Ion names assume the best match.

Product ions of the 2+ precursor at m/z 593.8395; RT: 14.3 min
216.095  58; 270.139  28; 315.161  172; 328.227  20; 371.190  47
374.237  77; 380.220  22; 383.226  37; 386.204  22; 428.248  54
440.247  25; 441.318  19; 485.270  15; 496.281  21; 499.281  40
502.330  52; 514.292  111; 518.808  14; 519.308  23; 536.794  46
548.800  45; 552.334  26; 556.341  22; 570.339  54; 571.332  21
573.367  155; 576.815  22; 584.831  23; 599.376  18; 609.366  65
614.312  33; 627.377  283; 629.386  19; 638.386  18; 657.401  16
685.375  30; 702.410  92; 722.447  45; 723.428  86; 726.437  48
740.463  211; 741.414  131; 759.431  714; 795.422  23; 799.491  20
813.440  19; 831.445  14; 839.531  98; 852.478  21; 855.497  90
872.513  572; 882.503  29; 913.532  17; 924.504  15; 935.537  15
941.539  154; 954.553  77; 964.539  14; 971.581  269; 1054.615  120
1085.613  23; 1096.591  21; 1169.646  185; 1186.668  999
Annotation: y3 +KLN (374.237) | y4 +K (502.330) | y5 +A (573.367) | y6 +E (702.410) | y7 +G (759.431) | y7++ (380.220) | y8 +L (872.513) | y9 +V (971.581) | y10 +N (1085.613) | b2 +TN (216.095) | b3 +V (315.161) | b4 +L (428.248) | b5 +G (485.270) | b6 +E (614.312) | b8 +AK (813.440) | b9 +K (941.539) | b10 +L (1054.615) | y5-NH3 (556.341) | y6-NH3 (685.375) | y7-H2O (741.414) | y8-NH3 (855.497) | y9-NH3 (954.553) | b8-H2O (795.422) | b9-NH3 (924.504) | b10-H2O++ (518.808) | a9 (913.532) | p-H2O++ (584.831) | p (1186.668) | int(AKK) (328.227) | int(LGEA) (371.190) | int(GEAK) (386.204) | int(AKKL) (441.318)
Best match: TNVLGEAKKLN
Conf.: near certain, 99%
Precursor error: -6.1 ppm; Share of listed intensity explained: 71%; Backbone bonds with an ion: 10 of 10; Neutral mass: 1185.664 Da; Residues the ladder does not order: none

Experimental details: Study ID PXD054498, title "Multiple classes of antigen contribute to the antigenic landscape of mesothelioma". The biological material was derived from Homo sapiens. Protease treatment was omitted before the peptides were measured. Source instrument: Bruker Daltonics timsTOF series.